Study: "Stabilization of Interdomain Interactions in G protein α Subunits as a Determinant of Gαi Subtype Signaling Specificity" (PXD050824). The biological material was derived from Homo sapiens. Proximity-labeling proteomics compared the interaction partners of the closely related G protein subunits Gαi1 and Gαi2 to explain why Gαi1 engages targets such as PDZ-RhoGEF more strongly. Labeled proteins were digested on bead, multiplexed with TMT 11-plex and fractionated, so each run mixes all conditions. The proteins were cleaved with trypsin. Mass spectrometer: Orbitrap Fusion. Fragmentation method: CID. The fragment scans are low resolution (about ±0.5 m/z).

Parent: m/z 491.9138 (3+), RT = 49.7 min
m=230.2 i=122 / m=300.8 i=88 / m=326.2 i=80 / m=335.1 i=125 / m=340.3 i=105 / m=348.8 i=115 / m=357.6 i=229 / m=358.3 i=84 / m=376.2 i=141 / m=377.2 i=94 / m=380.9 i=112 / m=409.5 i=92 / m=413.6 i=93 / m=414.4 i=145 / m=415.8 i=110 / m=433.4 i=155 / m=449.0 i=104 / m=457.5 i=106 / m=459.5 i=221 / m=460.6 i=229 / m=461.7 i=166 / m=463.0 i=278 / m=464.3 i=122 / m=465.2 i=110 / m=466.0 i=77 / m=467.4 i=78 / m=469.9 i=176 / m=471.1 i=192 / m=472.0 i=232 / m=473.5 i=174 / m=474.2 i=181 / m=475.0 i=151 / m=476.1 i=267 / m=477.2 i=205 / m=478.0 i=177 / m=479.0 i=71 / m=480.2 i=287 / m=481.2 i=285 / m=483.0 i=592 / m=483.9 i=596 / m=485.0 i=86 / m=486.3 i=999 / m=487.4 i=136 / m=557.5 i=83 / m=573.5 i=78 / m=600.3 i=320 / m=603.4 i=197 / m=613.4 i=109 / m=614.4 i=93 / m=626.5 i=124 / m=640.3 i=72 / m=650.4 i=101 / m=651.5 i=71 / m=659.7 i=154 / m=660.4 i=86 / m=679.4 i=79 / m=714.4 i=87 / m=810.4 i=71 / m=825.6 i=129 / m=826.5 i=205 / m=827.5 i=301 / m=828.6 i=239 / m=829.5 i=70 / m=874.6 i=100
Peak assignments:
335.1,y2 +C(+57.02)R
463.0,y3 +Q
600.3,y4 +H
380.9,y5²⁺ +C(+57.02)
573.5,y9²⁺
613.4,b4
714.4,b5 +T
874.6,b6 +C(+57.02)
650.4,b9²⁺ +HQC(+57.02)
486.3,p-H2O³⁺
Top hit: (+229.16)-VLGNTC(+57.02)HQC(+57.02)R (firm)
Intensity explained: 21%
Cleavages seen: 7 of 9
Species: Homo sapiens
Neutral mass: 1472.720 Da
Order not fixed by the main ion series: L2-N4